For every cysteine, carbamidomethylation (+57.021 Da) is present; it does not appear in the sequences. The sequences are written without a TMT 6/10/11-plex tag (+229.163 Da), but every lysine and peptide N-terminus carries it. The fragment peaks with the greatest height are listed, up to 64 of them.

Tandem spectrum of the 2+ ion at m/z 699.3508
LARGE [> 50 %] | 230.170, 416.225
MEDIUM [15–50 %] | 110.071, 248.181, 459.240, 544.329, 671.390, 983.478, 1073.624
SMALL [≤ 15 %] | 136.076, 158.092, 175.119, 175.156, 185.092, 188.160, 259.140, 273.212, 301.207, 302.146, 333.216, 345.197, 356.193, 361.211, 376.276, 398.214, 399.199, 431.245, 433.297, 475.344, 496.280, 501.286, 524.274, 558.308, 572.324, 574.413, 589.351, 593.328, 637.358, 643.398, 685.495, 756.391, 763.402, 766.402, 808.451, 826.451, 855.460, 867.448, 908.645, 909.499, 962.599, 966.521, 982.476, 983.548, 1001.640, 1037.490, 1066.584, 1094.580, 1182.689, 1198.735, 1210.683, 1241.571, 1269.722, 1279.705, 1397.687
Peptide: MYLETDPSGR [near certain]
Error: +0.8 ppm | Cleavages seen: 7 of 9 | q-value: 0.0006
What each peak is: {"Imm-Y": 136.076, "y1-NH3": 158.092, "y1": 175.119, "whole tag": 230.170, "y3-NH3": 302.146, "a1": 333.216, "b1": 361.211, "y4-H2O": 398.214, "y4-NH3": 399.199, "y4": 416.225, "a2": 496.280, "b2": 524.274, "b3": 637.358, "b4": 766.402, "b5": 867.448, "b6": 982.476, "y9": 1037.490, "parent": 1397.687}

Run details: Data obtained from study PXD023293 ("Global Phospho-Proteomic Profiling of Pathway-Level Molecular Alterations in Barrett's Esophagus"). Sample organism: Homo sapiens. The digestion used trypsin. MS instrument: Q Exactive HF-X. These are deconvoluted peaks, so an ion of higher charge, the precursor included, can appear at its 1+ m/z.